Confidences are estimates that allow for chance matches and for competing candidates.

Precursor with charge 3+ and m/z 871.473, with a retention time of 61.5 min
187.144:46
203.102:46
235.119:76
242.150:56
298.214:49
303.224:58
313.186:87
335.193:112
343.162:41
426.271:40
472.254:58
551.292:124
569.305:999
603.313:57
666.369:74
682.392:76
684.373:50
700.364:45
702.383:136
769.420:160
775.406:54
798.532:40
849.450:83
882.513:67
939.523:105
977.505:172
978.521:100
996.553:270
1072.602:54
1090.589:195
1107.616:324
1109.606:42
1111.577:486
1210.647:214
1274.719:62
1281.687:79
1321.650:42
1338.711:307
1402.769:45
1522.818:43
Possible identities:
#1 TTTGNKVFGALK[+56.0262]GAVDGGLSIPHSTK (confidence 90%)
PTMs: propionylation on K12
Bond coverage: 18 of 25
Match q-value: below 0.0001
From protein: Large ribosomal subunit protein uL18 (RPL5, P46777)
Protein positions: 153-178
Stretches of unproven order: T3-K6, G9-A10, S24-K26
Peaks accounted for: 569.305 y5, 1111.577 y11, 1338.711 y14, 996.553 y10, 1210.647 y12, 1090.589 b11, 977.505 b10, 769.420 y7, 702.383 b7, 551.292 y5-H2O, 335.193 y3, 939.523 y9, 978.521 y10-H2O, 313.186 internal K[+56.0262]GA, 849.450 b8, 1281.687 y13, 682.392 y6, 235.119 internal PH, 666.369 b13^2+, 882.513 y8, 1274.719 b12, 472.254 y4, 603.313 b6, 242.150 internal K[+56.0262]G, 684.373 b7-H2O, 298.214 internal LK[+56.0262], 203.102 b2, 1402.769 b14, 1522.818 y15, 343.162 b4-H2O, 426.271 internal GALK[+56.0262]

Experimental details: In terms of species, the sample is from Homo sapiens. The sample: strain: U2OS; material: cells (histone gel bands from total extract). Enzyme used for proteolysis: trypsin. Which instrument and fragmentation? Q Exactive HF and HCD.